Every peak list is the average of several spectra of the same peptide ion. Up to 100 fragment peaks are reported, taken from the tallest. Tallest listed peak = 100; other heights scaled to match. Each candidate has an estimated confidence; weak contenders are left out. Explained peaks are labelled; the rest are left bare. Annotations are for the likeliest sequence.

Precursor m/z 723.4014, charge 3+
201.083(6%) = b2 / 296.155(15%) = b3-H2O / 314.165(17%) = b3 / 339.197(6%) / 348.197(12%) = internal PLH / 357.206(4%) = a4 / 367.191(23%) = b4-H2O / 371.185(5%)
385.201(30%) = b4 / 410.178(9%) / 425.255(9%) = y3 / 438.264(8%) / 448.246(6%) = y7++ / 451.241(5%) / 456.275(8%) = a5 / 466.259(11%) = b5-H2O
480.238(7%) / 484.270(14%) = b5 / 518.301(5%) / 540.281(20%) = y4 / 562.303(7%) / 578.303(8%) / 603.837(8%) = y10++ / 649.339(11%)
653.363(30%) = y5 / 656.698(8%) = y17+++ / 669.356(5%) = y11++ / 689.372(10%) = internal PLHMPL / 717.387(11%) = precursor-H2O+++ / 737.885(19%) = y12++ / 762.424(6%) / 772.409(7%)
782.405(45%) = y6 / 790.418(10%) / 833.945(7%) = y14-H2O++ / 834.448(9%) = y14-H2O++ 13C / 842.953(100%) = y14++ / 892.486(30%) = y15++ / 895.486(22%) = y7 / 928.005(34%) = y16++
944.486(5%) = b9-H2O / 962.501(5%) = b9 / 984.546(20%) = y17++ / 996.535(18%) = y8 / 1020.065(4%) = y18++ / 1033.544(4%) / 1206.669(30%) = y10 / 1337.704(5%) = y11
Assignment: EALAVPLHMPLTIELDLHR
Probability correct: 99%
Share of listed intensity explained: 86%

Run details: The sample material stems from Zea mays. Ions fragmented via CID.